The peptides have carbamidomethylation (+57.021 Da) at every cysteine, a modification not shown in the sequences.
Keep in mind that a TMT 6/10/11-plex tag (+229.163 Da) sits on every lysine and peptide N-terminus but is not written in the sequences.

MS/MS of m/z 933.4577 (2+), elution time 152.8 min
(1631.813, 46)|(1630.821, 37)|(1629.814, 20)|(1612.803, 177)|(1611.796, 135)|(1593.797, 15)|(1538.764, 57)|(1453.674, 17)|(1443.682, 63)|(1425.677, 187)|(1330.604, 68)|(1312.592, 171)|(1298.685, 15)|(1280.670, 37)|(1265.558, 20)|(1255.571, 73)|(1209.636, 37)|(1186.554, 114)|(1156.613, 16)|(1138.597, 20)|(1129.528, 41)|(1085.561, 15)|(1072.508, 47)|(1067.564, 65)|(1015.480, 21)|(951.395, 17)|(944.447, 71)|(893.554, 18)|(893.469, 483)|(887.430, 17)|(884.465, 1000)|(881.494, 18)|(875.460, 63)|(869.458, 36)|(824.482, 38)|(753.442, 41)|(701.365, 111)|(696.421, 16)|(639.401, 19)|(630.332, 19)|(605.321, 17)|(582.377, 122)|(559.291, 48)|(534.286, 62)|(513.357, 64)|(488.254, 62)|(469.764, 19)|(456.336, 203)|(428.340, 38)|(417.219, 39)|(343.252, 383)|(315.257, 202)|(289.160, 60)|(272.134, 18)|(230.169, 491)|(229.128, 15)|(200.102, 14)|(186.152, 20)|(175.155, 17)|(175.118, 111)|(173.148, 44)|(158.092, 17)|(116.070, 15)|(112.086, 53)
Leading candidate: LLGS(+79.97)GGGAGGEAAAAQGGR, 0.99
Calculated mass: 1864.8995 Da; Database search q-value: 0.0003
What each peak is: parent-98^2 at 884.465, cleaved tag at 230.169, b1 at 343.252, b2 at 456.336, a1 at 315.257, y18-98 at 1425.677, y17-98 at 1312.592, b4-98 at 582.377, y15 at 1186.554, y8 at 701.365, y1 at 175.118, y16-98 at 1255.571, y11 at 944.447, b11-98 at 1067.564, b3 at 513.357, y5 at 488.254, y3 at 289.160, immonium R-17 at 112.086, y6 at 559.291, y13 at 1072.508, b7-98 at 753.442, y14 at 1129.528, y4 at 417.219, a2 at 428.340, b8-98 at 824.482, b13-98 at 1209.636, b14-98 at 1280.670, y12 at 1015.480, b12-98 at 1138.597, y7 at 630.332, b5-98 at 639.401, y3-17 at 272.134, b9-98 at 881.494, y10 at 887.430, y1-17 at 158.092, b6-98 at 696.421, b18-98 at 1593.797, AQ internal at 200.102

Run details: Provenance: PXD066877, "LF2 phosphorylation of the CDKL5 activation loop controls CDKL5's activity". Source organism: Chlamydomonas reinhardtii. The sample: method: TMT 6-plex, Q Exactive Plus. The protease here was trypsin. Which fragmentation method? HCD.